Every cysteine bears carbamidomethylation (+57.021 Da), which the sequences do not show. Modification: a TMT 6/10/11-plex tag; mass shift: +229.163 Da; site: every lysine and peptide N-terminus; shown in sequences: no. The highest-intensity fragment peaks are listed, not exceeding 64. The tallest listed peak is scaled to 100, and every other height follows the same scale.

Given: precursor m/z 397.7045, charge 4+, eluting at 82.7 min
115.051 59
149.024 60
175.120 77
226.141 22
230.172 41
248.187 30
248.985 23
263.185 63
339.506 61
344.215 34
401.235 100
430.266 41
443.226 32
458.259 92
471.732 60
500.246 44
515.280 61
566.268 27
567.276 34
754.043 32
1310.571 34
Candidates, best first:
* GGGGGGGGGGGRERDR 0.70
* GGGGGGGGWRAAQDR 0.20
Different peptides fit this precursor.
Precursor neutral mass: 1586.789 Da
Fragment assignments, taking the likeliest candidate: 115.051 [int GG]; 175.120 [y1]; 230.172 [whole tag]; 339.506 [y10^3+]; 344.215 [b2]; 401.235 [b3]; 430.266 [a4]; 458.259 [b4]; 471.732 [y9-17^2+]; 500.246 [y10-17^2+]; 515.280 [b5]

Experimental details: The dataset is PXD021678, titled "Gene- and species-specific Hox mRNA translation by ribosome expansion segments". Species: Mus musculus. Sample conditions: strain: C3H/10T1/2; material: cell lysate; extract: 4xS1m aptamer RNA pulldown, RNase A eluate. The peptides result from digestion with trypsin. Precursors were fragmented using HCD; instrument: LTQ Orbitrap Elite.